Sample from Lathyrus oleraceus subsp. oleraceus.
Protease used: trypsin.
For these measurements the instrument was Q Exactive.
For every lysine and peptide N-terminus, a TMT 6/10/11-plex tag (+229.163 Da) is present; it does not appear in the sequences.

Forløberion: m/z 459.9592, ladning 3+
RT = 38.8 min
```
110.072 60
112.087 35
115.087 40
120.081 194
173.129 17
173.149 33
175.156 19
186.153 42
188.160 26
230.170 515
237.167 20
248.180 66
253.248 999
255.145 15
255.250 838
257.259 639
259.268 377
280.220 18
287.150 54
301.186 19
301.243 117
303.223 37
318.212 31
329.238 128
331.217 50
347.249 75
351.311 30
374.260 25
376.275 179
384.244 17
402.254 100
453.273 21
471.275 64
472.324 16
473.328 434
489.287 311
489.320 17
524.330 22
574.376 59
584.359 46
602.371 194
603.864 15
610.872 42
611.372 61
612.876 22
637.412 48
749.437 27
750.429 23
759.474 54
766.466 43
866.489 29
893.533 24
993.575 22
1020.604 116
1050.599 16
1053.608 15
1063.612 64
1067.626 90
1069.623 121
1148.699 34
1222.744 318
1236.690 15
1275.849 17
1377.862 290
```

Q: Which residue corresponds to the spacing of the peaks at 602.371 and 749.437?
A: They sit 147.066 apart, and that matches phenylalanine (F) (residue mass 147.068).

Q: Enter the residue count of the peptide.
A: 8 residues.

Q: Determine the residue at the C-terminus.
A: Lysine, K.

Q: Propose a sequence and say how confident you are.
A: TASIFRPK
Posterior probability: 99%

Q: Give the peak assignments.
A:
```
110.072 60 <none>
112.087 35 <immonium R-17>
115.087 40 <none>
120.081 194 <immonium F>
173.129 17 <none>
173.149 33 <none>
175.156 19 <none>
186.153 42 <none>
188.160 26 <none>
230.170 515 <intact tag>
237.167 20 <y2^2+>
248.180 66 <none>
253.248 999 <none>
255.145 15 <none>
255.250 838 <none>
257.259 639 <none>
259.268 377 <none>
280.220 18 <none>
287.150 54 <none>
301.186 19 <none>
301.243 117 <none>
303.223 37 <a1>
318.212 31 <none>
329.238 128 <none>
331.217 50 <b1>
347.249 75 <none>
351.311 30 <none>
374.260 25 <a2>
376.275 179 <y1>
384.244 17 <b2-18>
402.254 100 <b2>
453.273 21 <b6^2+>
471.275 64 <b3-18>
472.324 16 <none>
473.328 434 <y2>
489.287 311 <b3>
489.320 17 <none>
524.330 22 <y7^2+>
574.376 59 <a4>
584.359 46 <b4-18>
602.371 194 <b4>
603.864 15 <none>
610.872 42 <none>
611.372 61 <none>
612.876 22 <none>
637.412 48 <none>
749.437 27 <b5>
750.429 23 <none>
759.474 54 <y4-17>
766.466 43 <none>
866.489 29 <none>
893.533 24 <none>
993.575 22 <none>
1020.604 116 <none>
1050.599 16 <none>
1053.608 15 <none>
1063.612 64 <none>
1067.626 90 <none>
1069.623 121 <none>
1148.699 34 <none>
1222.744 318 <none>
1236.690 15 <none>
1275.849 17 <none>
1377.862 290 <parent>
```

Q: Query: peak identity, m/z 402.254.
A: Peak at m/z 402.254, assigned b2: the first 2 residues (TA), charge 1+.

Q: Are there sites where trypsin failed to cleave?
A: It has none.

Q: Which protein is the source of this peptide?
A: Serine hydroxymethyltransferase (KIW84_015154, A0A9D5H0J0, Pisum sativum), residues 235 to 242 (shared; other genes: 4).